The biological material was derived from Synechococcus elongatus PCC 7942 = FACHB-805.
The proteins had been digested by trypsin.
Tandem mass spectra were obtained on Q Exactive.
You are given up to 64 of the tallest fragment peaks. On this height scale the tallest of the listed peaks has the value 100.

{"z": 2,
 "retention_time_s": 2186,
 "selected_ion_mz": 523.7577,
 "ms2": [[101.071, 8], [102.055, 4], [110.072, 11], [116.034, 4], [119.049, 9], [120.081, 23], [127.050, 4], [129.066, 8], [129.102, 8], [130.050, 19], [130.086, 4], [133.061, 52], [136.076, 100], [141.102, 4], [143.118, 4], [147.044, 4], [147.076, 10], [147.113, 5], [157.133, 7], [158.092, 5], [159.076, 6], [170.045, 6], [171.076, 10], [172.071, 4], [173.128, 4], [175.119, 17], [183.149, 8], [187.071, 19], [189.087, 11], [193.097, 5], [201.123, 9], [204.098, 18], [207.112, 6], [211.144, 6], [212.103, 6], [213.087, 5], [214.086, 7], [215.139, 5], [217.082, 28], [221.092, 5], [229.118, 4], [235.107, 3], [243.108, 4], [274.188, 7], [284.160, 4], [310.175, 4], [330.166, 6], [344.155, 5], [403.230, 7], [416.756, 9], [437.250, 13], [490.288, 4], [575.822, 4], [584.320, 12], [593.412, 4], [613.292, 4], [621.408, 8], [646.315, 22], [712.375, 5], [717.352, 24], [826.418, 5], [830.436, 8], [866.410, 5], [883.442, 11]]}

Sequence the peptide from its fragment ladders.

The neutral mass is 1045.501 Da for the 2+ precursor at m/z 523.7577.

y ions: C-terminus first, starting mass water plus a proton (19.018):
y1 175.119: +156.101 = R
y2 274.188: +99.069 = V
y3 437.250: +163.062 = Y
y4 584.320: +147.070 = F
y5 712.375: +128.055 = Q
y6 826.418: +114.043 = N
y7 883.442: +57.024 = G
How far from the last y ion to MH+? 163.07 = Y

Answer: the peptide is YGNQFYVR, with calculated mass 1045.498 Da.

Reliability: 99%
Ions assigned:
immonium Q: 101.071
immonium F: 120.081
immonium Y: 136.076
y1-NH3: 158.092
y1: 175.119
a2: 193.097
b2: 221.092
y2: 274.188
y3: 437.250
y4: 584.320
y5: 712.375
y6: 826.418
y7-NH3: 866.410
y7: 883.442